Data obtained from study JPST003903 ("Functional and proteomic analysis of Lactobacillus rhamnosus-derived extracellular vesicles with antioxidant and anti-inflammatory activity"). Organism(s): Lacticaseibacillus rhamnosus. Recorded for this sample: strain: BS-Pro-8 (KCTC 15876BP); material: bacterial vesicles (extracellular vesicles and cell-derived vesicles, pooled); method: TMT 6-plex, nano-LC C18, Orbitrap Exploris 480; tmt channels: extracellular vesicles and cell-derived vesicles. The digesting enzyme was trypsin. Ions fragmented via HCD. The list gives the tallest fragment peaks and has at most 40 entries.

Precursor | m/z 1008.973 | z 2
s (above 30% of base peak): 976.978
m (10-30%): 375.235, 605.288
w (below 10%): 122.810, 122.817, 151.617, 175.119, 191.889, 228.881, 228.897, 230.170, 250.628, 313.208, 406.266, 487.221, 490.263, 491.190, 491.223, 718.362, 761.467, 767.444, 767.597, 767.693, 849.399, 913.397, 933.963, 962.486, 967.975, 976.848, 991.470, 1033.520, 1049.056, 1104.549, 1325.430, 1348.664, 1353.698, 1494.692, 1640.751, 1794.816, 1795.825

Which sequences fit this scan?
[+229.1629]-M[+15.9949]FEEMIASIDDDVTR
Est. probability: 95%
Next best: -

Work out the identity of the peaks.
175.12: y1, 230.17: whole tag, 375.24: y3, 490.26: y4, 605.29: y5, 718.36: b4-CH4SO, 849.40: b5-CH4SO, 913.40: b5, 962.49: b6-CH4SO, 976.98: precursor-CH4SO²⁺, 991.47: y9, 1033.52: b7-CH4SO, 1104.55: y10, 1348.66: b10-CH4SO, 1640.75: y14

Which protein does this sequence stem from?
Protein translocase subunit SecA (secA, A0AAP8J252), residues 760 to 774.

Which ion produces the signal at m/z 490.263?
The peak at m/z 490.263 is y4: the last 4 residues (DVTR), charge 1+.

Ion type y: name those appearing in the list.
y1, y3, y4, y5, y9, y10 and y14.